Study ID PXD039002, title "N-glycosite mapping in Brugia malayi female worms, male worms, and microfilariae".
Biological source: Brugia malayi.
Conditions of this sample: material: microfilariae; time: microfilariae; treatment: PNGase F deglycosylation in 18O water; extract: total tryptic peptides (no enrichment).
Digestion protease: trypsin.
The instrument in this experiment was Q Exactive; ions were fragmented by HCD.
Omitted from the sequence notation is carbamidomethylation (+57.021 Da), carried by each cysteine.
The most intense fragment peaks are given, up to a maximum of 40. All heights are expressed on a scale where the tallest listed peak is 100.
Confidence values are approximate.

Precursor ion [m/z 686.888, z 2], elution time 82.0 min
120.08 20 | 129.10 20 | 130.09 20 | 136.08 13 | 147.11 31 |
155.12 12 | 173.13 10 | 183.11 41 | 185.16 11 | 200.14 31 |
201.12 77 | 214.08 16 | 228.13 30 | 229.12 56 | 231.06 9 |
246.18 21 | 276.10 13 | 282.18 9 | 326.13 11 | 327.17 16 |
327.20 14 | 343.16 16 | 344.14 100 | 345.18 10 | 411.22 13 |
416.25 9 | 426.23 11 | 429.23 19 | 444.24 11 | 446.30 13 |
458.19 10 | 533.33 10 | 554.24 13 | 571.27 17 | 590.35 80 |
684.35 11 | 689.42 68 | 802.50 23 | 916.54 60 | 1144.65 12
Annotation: y1 +K = 147.11, y2 +V = 246.18, y4 +SL = 446.30, y5 +S = 533.33, y6 +G = 590.35, y7 +V = 689.42, y8 +L = 802.50, y9 +N = 916.54, y11 +DI = 1144.65, b2 +LD = 229.12, b3 +D = 344.14, b5 +IN = 571.27, b6 +L = 684.35, y1-H2O = 129.10, y1-NH3 = 130.09, b3-H2O = 326.13, b5-NH3 = 554.24, a2 = 201.12, internal IN-CO = 200.14, internal IN = 228.13, internal DD = 231.06, internal NLV = 327.20, internal DIN = 343.16, internal GSSL = 345.18, internal DDIN = 458.19
Proposed sequence: LDDINLVGSSLVK
Probability: 99%
Alternatives: none
Chemical formula: C60H105N15O21
Theoretical neutral mass: 1371.7609 Da
Intensity explained: 77%
Precursor neutral mass: 1371.761 Da